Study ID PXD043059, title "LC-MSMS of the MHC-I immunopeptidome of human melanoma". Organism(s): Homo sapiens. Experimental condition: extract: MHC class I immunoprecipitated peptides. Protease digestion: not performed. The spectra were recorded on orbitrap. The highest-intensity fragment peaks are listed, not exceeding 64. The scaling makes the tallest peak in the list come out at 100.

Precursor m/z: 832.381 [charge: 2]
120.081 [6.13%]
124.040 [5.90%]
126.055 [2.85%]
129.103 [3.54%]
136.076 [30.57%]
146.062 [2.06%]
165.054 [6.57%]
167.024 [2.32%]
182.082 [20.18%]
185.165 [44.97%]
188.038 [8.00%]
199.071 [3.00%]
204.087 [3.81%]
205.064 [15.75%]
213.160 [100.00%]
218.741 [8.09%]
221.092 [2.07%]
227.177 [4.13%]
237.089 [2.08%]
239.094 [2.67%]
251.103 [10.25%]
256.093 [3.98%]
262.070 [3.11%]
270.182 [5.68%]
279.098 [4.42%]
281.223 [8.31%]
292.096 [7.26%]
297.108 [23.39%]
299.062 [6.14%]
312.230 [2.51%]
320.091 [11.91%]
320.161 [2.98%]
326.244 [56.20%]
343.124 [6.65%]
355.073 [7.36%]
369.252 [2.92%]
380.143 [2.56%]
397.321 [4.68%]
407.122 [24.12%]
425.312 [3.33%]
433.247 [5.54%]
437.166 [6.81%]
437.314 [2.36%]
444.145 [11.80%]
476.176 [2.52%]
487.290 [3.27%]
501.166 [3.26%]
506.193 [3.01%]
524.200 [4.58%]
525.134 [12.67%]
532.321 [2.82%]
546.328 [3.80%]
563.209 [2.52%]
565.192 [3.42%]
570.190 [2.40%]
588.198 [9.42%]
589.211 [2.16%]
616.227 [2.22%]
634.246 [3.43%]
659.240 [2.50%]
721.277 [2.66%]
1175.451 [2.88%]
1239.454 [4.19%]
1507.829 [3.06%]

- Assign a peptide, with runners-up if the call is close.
  VLLVGYGTDSASGM[Oxidation]DY, very high, 99%

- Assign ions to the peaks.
  y1 +Y at 182.082; y2 +D at 297.108; y3 +M[Oxidation] at 444.145; y4 +G at 501.166; y5 +S at 588.198; y6 +A at 659.240; y12 at 1239.454; b2 +VL at 213.160; b3 +L at 326.244; b4 +V at 425.312; y2-H2O at 279.098; y3-CH4SO at 380.143; y4-CH4SO at 437.166; y5-CH4SO at 524.200; y5-H2O at 570.190; y12-CH4SO at 1175.451; a2 at 185.165; a4 at 397.321; internal-GM[Oxidation] at 205.064; internal-GY at 221.092; internal-LL at 227.177; internal-LVG at 270.182; internal-SGM[Oxidation] at 292.096; internal-GM[Oxidation]D at 320.091; internal-VGY at 320.161; internal-SGM[Oxidation]D at 407.122; internal-LVGY at 433.247; Y immonium at 136.076

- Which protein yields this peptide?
  Dipeptidyl peptidase 1 (CTSC, P53634), residues 407 to 422.

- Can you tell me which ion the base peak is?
  m/z 213.160 represents b2, namely the first 2 residues (VL), charge 1+.

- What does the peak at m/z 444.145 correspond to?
  The signal at m/z 444.145 is annotated y3: the last 3 residues (MDY), charge 1+.